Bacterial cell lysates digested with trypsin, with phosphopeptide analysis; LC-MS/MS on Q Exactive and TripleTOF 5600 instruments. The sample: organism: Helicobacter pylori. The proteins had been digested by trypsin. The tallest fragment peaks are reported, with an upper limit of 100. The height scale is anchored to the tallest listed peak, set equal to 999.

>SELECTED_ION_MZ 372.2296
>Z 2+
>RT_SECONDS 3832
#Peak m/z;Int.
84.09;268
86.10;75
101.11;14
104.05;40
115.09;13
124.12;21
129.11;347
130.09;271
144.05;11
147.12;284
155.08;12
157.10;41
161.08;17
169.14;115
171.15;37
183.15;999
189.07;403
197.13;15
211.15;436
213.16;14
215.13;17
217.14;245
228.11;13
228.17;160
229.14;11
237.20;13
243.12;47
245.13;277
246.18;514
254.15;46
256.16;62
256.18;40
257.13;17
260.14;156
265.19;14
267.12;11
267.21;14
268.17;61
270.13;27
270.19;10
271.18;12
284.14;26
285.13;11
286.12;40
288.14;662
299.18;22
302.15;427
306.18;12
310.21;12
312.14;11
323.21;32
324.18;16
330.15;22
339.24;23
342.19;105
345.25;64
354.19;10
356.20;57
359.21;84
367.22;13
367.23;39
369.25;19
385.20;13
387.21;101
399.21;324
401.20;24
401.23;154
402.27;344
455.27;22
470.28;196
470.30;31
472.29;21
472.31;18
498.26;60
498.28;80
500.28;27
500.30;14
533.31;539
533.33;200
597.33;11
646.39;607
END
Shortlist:
1) PLMGVVK	99%
Calculated monoisotopic mass: 742.4411 Da
Precursor mass error: +4.7 ppm
Share of listed intensity explained: 73%
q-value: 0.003
Protein: Co-chaperonin GroES (groES, P0A0R3)
Residues: 35-41
Taxon: Helicobacter pylori
Residues whose order the peaks leave open: none
Peak assignments:
* 183.15 = a2
* 288.14 = int MGV
* 646.39 = y6
* 533.31 = y5
* 246.18 = y2
* 211.15 = b2
* 302.15 = int LMG
* 189.07 = int MG
* 402.27 = y4
* 399.21 = b4
* 147.12 = y1
* 245.13 = int LM
* 130.09 = y1-17
* 217.14 = int LM-28
* 228.17 = y2-18
* 401.23 = int LMGV
* 342.19 = b3
* 387.21 = int MGVV
* 498.28 = b5
* 345.25 = y3
* 157.10 = int GV
* 104.05 = imm(M)
* 161.08 = int MG-28
* 324.18 = b3-18
* 101.11 = imm(K)